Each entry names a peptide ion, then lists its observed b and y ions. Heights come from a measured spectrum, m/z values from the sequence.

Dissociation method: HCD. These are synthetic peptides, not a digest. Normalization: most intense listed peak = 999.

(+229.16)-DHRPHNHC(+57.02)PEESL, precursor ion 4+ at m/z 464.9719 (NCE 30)
110.071 170 immonium H
132.102 599 y1
219.134 320 y2
319.682 70 b3^2
345.197 999 b1
375.195 50 b7^3
428.539 380 b8^3
436.738 60 b5^2
460.890 60 b9^3
482.256 30 b2
493.760 120 b6^2
503.904 869 b10^3
504.897 90 y12^3
546.918 569 b11^3
562.289 799 b7^2
575.929 360 b12^3
642.304 729 b8^2
755.352 220 b10^2
819.873 60 b11^2

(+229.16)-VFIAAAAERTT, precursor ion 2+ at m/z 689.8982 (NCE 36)
120.066 30 y1
221.113 90 y2
329.239 999 b1
360.188 110 y7^2
377.214 240 y3
476.307 420 b2
506.257 20 y4
577.294 30 y5
579.845 200 b9^2
589.391 200 b3
630.369 50 b10^2
648.331 50 y6
660.428 200 b4
719.368 70 y7
731.465 180 b5
790.405 140 y8
802.502 140 b6
873.540 70 b7
903.489 90 y9
1002.582 60 b8
1050.558 240 y10

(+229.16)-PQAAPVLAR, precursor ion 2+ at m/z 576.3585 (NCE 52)
175.119 999 y1
246.156 110 y2
327.223 20 b1
359.240 80 y3
455.282 539 b2
526.319 709 b3
555.361 130 y5
597.356 619 b4
626.398 50 y6
694.409 70 b5
697.436 40 y7
793.477 60 b6
825.494 20 y8

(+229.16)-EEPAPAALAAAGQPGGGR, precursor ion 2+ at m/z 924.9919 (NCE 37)
175.119 70 y1
232.140 20 y2
289.162 20 y3
346.183 10 y4
359.213 639 b1
443.236 320 y5
488.255 999 b2
571.295 30 y6
585.308 180 b3
597.323 10 y14^2
656.345 370 b4
699.353 120 y8
753.398 20 b5
770.390 130 y9
824.435 110 b6
841.427 180 y10
895.472 180 b7
954.512 110 y11
1008.556 90 b8
1025.549 90 y12
1079.593 90 b9
1096.586 50 y13
1150.631 60 b10
1193.639 370 y14
1221.668 40 b11
1264.676 60 y15
1278.689 30 b12
1361.728 539 y16
1406.748 50 b13
1490.771 80 y17

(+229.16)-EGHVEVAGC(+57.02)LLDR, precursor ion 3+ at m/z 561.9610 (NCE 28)
175.119 100 y1
277.150 310 b3^2
290.146 20 y2
326.684 220 b4^2
338.676 20 y5^2
391.206 999 b5^2
402.705 10 y7^2
403.230 40 y3
416.234 30 b2
440.740 420 b6^2
452.239 20 y8^2
476.258 190 b7^2
504.769 40 b8^2
516.314 40 y4
553.293 450 b3
584.785 30 b9^2
641.327 20 b10^2
652.362 40 b4
676.345 50 y5
733.366 320 y6
755.382 30 b12^2
781.404 50 b5
804.403 340 y7
903.472 180 y8
1032.514 120 y9
1131.583 10 y10

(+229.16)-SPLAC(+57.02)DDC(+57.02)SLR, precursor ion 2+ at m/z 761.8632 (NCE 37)
175.119 589 y1
288.203 120 y2
317.202 839 b1
375.235 80 y3
414.255 20 b2
527.339 360 b3
535.266 999 y4
598.376 330 b4
603.766 60 y10^2
650.293 619 y5
758.407 80 b5
765.320 90 y6
873.434 230 b6
925.350 140 y7
988.461 380 b7
996.387 260 y8
1109.471 130 y9
1148.491 50 b8
1206.524 779 y10
1235.523 90 b9